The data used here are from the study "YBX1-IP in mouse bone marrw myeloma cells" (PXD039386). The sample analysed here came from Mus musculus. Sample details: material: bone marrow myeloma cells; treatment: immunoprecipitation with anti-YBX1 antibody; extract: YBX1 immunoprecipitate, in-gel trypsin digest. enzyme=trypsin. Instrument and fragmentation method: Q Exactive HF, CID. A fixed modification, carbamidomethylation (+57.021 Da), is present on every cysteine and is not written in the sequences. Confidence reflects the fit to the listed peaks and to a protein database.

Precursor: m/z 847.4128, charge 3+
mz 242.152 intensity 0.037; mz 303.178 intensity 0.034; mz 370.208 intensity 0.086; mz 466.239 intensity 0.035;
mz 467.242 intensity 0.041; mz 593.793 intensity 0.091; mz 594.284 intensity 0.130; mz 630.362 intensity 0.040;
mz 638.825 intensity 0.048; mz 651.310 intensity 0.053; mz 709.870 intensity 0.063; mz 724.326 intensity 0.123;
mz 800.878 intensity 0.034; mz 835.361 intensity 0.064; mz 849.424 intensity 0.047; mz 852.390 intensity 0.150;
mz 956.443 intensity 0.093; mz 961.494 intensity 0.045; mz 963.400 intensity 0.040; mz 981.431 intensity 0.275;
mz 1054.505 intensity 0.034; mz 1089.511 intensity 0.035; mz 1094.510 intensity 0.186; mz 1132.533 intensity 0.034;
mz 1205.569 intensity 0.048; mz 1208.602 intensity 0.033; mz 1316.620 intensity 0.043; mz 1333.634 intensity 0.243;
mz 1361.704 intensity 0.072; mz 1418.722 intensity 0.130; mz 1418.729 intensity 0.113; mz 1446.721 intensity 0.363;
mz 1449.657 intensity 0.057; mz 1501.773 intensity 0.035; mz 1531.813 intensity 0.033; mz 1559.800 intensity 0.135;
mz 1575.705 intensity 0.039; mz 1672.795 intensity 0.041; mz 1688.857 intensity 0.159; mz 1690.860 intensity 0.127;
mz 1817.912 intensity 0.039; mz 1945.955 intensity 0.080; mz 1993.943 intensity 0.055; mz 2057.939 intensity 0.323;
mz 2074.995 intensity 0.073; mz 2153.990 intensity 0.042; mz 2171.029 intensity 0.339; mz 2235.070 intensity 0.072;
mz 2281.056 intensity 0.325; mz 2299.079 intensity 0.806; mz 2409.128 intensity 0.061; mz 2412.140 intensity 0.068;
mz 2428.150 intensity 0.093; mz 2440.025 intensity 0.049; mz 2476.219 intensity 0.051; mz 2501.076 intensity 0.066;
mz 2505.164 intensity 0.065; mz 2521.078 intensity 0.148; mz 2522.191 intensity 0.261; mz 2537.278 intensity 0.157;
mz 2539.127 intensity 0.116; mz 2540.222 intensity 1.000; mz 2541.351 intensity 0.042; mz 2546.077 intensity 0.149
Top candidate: none found
Measured neutral mass: 2539.217 Da